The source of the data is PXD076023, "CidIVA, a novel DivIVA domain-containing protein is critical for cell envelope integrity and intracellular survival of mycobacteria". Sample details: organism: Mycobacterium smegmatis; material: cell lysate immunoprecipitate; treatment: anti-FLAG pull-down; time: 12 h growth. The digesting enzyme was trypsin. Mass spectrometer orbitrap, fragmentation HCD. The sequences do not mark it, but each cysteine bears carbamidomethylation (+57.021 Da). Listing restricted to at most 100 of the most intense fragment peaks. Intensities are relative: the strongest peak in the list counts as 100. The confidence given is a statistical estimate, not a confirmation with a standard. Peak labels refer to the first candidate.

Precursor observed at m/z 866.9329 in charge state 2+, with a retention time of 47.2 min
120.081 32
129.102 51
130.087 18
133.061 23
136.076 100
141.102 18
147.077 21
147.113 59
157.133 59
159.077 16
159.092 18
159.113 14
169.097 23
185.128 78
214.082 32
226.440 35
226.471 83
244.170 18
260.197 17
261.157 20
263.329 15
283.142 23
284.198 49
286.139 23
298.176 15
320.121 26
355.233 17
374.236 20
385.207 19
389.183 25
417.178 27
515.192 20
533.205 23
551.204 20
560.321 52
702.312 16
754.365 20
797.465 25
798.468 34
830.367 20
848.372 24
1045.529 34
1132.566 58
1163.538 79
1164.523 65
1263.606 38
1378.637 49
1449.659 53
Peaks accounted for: 147.113 [y1+], 260.197 [y2+], 374.236 [y3+], 560.321 [y4+], 1045.529 [y8+], 1132.566 [y9+], 1263.606 [y10+], 1378.637 [y11+], 1449.659 [y12+], 185.128 [b2+], 284.198 [b3+], 355.233 [b4+], 129.102 [y1-H2O+], 130.087 [y1-NH3+], 157.133 [a2+], 286.139 [internal VAD], 417.178 [internal VADM], 159.092 [W immonium]
Best hit: ALVADMSDQEIWNLK
Confidence: 99%
Modifications: none
Molecular formula: C76H121N19O25S
Calculated mass: 1731.8502 Da
Intensity explained: 44%
Bonds covered: 10 of 14
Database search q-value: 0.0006
Precursor neutral mass: 1731.851 Da